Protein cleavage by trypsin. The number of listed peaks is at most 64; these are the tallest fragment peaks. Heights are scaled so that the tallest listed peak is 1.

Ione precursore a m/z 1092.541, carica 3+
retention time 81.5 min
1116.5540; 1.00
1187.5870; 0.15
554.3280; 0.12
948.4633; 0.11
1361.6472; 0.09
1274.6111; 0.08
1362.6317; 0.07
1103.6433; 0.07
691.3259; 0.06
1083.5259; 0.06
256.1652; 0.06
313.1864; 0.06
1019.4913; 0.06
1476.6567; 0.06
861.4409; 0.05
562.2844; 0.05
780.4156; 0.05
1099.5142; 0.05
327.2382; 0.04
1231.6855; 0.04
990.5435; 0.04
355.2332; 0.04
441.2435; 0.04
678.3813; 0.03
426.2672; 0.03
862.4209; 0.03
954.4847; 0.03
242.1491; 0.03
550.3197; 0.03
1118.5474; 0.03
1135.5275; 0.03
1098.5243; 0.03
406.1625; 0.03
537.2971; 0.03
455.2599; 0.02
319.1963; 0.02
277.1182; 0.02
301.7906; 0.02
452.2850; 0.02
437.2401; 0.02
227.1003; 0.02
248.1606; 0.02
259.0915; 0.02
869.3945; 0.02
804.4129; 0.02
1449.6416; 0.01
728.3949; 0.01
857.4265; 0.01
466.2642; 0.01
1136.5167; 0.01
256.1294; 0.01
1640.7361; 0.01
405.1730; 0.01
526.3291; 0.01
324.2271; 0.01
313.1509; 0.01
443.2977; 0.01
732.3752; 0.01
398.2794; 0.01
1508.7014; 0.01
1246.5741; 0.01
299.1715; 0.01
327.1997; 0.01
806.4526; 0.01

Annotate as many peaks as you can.
y2 (248.16) | y3 (319.20) | y5 (562.28) | y6 (691.33) | y7 (804.41) | y8 (861.44) | y9 (948.46) | y10 (1019.49) | y11 (1116.55) | y12 (1187.59) | y13 (1274.61) | y14 (1361.65) | y15 (1476.66) | b3 (256.17) | b4 (355.23) | b5 (426.27) | b6 (554.33) | b8 (780.42) | b10 (990.54) | b11 (1103.64) | b12 (1231.69) | y11-H2O (1098.52) | y11-NH3 (1099.51) | b6-NH3 (537.30) | a4 (327.24) | int PE (227.10) | int IQ (242.15) | int SAP (256.13) | int EE (259.09) | int FE (277.12) | int VAQ (299.17) | int PASG (313.15) | int AAVA (313.19) | int PLI (324.23) | int QFE (405.17) | int FEE (406.16) | int PEPL (437.24) | int PLIQ (452.29) | int PEPLI (550.32) | int PEPLIQ (678.38) | int PLIQFE (728.39)

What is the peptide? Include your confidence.
1) IAAVAQPEPLIQFEEYDSSAPASGIENEATK: secure